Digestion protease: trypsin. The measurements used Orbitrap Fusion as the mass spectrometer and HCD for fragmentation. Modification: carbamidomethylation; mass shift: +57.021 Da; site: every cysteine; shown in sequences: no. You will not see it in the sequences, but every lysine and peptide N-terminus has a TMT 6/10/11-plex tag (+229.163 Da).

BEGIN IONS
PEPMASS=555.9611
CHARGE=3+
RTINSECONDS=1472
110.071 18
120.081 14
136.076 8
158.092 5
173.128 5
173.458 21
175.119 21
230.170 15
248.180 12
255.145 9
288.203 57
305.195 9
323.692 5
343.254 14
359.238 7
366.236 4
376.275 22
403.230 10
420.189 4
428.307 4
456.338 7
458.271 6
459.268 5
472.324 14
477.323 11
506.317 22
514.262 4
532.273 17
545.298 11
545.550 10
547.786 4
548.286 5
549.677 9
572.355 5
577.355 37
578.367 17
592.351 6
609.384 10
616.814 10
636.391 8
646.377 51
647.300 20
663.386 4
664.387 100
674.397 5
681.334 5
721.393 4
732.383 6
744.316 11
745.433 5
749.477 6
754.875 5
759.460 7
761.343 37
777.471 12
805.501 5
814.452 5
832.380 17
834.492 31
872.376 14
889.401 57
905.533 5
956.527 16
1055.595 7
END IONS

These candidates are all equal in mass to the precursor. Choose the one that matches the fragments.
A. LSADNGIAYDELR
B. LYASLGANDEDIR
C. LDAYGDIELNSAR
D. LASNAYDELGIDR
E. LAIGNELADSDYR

Answer: B
Matches (b and y ions) = 4 for A, 15 for B, 2 for C, 3 for D and 2 for E.

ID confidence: 99%
Interpreted peaks: imm(Y) (136.076); y1-NH3 (158.092); y1 (175.119); intact tag (230.170); y2 (288.203); b1 (343.254); y3 (403.230); b2 (506.317); y4-H2O (514.262); y4 (532.273); b3 (577.355); a4 (636.391); b4-H2O (646.377); y5 (647.300); b4 (664.387); y6-NH3 (744.316); a5 (749.477); b5-H2O (759.460); y6 (761.343); b5 (777.471); y7 (832.380); b6 (834.492); y8-NH3 (872.376); y8 (889.401); b7 (905.533)